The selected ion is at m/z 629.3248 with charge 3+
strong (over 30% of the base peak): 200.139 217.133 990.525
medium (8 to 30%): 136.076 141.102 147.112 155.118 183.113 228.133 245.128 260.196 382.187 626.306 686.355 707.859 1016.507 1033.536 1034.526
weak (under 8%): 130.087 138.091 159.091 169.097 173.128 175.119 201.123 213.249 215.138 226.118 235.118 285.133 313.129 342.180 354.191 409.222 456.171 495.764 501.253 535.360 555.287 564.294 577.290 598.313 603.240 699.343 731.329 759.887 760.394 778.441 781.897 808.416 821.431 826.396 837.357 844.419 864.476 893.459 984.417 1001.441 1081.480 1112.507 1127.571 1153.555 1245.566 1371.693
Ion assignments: none made
Suggested sequence: no peptide assigned
Precursor neutral mass: 1884.953 Da

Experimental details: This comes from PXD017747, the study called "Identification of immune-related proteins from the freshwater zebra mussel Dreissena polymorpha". The biological material was derived from Dreissena polymorpha. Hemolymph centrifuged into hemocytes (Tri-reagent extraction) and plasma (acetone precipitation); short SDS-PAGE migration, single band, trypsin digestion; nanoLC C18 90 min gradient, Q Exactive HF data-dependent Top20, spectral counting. Proteins were proteolysed with trypsin. Mass spectrometer: Q Exactive HF.